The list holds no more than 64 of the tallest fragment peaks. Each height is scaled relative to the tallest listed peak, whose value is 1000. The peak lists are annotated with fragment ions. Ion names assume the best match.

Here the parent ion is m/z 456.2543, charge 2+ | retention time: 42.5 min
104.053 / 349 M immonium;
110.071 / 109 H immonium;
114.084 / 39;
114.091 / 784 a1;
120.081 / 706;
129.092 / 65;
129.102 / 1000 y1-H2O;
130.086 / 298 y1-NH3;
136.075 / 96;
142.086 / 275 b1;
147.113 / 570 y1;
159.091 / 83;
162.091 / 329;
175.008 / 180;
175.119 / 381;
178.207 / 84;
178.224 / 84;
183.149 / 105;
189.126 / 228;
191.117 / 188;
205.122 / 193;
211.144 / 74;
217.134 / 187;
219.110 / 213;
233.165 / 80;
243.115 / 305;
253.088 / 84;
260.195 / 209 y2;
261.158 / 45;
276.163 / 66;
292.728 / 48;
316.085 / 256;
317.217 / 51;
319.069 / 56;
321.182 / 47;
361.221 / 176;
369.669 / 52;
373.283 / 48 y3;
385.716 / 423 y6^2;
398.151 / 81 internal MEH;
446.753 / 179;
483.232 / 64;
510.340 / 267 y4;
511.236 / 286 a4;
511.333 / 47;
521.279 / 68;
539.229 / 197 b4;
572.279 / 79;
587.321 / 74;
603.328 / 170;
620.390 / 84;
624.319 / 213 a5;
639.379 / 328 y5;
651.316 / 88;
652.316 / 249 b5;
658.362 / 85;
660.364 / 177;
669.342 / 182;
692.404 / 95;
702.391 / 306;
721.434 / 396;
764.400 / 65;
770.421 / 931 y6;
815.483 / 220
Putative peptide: [Acetyl]-VMEHLLK
P(correct): 0.90
Mods: acetylation on the N-terminus
Monoisotopic mass: 910.4946 Da
Order not fixed by the main ion series: none

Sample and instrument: The sample: run type: standard; material: synthetic tryptic peptide pool. The mass spectrometer used was Orbitrap Fusion ETD, with HCD as the fragmentation method. Sample: chemically synthesised peptides.